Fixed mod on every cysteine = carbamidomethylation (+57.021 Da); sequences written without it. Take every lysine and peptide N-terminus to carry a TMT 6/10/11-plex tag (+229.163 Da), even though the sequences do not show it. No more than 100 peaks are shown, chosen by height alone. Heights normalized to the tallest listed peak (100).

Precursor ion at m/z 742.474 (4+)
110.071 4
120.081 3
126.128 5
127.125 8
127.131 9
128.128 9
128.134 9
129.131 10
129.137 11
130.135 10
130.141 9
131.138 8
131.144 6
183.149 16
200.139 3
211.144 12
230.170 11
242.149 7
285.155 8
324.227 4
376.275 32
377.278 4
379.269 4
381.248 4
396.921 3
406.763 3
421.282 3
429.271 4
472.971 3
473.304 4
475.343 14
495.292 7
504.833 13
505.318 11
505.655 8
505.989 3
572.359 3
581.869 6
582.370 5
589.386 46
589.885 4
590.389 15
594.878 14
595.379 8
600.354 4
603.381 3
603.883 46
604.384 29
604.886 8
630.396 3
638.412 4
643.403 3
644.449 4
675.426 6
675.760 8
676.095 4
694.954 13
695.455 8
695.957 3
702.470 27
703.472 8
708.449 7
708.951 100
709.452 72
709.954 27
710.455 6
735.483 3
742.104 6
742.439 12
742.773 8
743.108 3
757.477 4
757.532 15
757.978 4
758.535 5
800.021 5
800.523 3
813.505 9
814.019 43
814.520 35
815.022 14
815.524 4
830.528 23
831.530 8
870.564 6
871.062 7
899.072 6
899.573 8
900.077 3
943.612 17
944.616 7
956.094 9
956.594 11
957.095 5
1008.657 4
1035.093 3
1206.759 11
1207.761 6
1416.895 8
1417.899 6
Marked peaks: 376.275 is y1 | 475.343 is y2 | 589.386 is y3 | 702.470 is y4 | 830.528 is y5 | 943.612 is y6 | 644.449 is b2 | 757.532 is b3 | 379.269 is b3^2 | 1008.657 is b6 | 504.833 is b6^2 | 1206.759 is b8 | 603.883 is b8^2 | 1416.895 is b10 | 708.951 is b10^2 | 757.477 is b11^2 | 814.019 is b12^2 | 870.564 is b13^2 | 899.072 is b14^2 | 956.094 is b15^2 | 572.359 is y3-NH3 | 813.505 is y5-NH3 | 594.878 is b8-H2O^2 | 643.403 is b9-H2O^2 | 183.149 is int LP-CO | 211.144 is int LP | 242.149 is int LQ | 285.155 is int IGN | 324.227 is int LPI | 381.248 is int PIIG | 421.282 is int PLPI | 495.292 is int PIIGN | 230.170 is tag ion | 126.128 is tag reporter | 127.125 is tag reporter | 127.131 is tag reporter | 128.128 is tag reporter | 128.134 is tag reporter | 129.131 is tag reporter | 129.137 is tag reporter | 130.135 is tag reporter | 130.141 is tag reporter | 131.138 is tag reporter | 131.144 is tag reporter | 377.278 is y1 M+1 | 590.389 is y3 M+1 | 595.379 is b8-H2O^2 M+1 | 604.384 is b8^2 M+1 | 604.886 is b8^2 M+2 | 703.472 is y4 M+1 | 709.452 is b10^2 M+1 | 709.954 is b10^2 M+2 | 710.455 is b10^2 M+3 | 757.978 is b11^2 M+1 | 758.535 is b3 M+1 | 814.520 is b12^2 M+1 | 815.022 is b12^2 M+2 | 815.524 is b12^2 M+3 | 831.530 is y5 M+1 | 871.062 is b13^2 M+1 | 899.573 is b14^2 M+1 | 900.077 is b14^2 M+2 | 944.616 is y6 M+1 | 956.594 is b15^2 M+1 | 957.095 is b15^2 M+2 | 1207.761 is b8 M+1 | 1417.899 is b10 M+1
Putative IDs:
1) GKLPPGPTPLPIIGNILQINVK (confidence 99%)
Backbone bonds with an ion: 16 of 21
Protein: Cytochrome P450 2C50 (Cyp2c50, Q91X77)
Location: 27-48
Measured neutral mass: 2965.867 Da
Order taken from the database: G1-K2, P4-G6, P7-T8, P9-L10

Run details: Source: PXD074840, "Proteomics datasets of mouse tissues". Sample species: Mus musculus. The sample: strain: C57BL/6N; sex: male and female mixed in TMT set. Digestion: trypsin. Spectra were acquired by HCD fragmentation; the instrument was Orbitrap Exploris 240.